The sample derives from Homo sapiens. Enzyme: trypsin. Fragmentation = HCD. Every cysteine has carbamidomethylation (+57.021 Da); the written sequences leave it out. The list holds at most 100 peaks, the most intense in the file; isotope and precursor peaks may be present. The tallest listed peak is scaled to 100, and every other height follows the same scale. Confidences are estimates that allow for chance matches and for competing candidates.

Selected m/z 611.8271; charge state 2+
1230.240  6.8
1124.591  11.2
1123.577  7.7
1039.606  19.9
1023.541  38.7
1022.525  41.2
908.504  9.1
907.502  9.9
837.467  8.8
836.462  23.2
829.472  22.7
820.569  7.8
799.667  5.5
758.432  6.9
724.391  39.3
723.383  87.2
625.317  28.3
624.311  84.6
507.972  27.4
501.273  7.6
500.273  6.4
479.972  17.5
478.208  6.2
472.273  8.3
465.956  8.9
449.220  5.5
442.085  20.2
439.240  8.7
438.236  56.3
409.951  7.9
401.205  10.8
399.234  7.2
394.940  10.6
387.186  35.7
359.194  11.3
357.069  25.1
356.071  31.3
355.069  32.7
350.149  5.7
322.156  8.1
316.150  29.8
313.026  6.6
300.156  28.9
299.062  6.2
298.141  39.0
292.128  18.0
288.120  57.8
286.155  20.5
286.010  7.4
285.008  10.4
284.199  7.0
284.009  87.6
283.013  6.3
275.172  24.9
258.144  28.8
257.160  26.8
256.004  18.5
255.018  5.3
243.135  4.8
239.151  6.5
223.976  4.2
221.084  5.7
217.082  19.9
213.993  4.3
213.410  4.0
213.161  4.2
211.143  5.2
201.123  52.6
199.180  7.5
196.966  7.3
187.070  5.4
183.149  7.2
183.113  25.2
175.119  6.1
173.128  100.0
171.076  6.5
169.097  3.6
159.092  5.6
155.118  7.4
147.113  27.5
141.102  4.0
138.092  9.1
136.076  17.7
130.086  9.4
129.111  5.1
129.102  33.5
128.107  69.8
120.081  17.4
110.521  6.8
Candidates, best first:
  VTDAIVWYQK, probability 99%
Chemical formula: C58H87N13O16
Precursor mass error: +0.2 ppm
Matched intensity: 62%
Backbone bonds with an ion: 9 of 9
From protein: Protein PHTF2 (PHTF2, Q8N3S3)
Position in protein: 5-14
Measured neutral mass: 1221.640 Da
What each peak is: 147.113 is y1+; 275.172 is y2+; 438.236 is y3+; 624.311 is y4+; 723.383 is y5+; 836.462 is y6+; 907.502 is y7+; 1022.525 is y8+; 1123.577 is y9+; 201.123 is b2+; 316.150 is b3+; 387.186 is b4+; 500.273 is b5+; 129.102 is y1-H2O+; 130.086 is y1-NH3+; 257.160 is y2-H2O+; 258.144 is y2-NH3+; 183.113 is b2-H2O+; 298.141 is b3-H2O+; 173.128 is a2+; 359.194 is a4+; 472.273 is a5+; 187.070 is internal-DA; 213.161 is internal-IV; 217.082 is internal-TD; 286.155 is internal-VW; 288.120 is internal-TDA; 292.128 is internal-YQ; 300.156 is internal-DAI; 322.156 is internal-WY-CO; 350.149 is internal-WY; 401.205 is internal-TDAI; 449.220 is internal-VWY; 478.208 is internal-WYQ; 136.076 is imm. Y; 159.092 is imm. W; 439.240 is y3+ isotope; 625.317 is y4+ isotope; 724.391 is y5+ isotope; 837.467 is y6+ isotope; 908.504 is y7+ isotope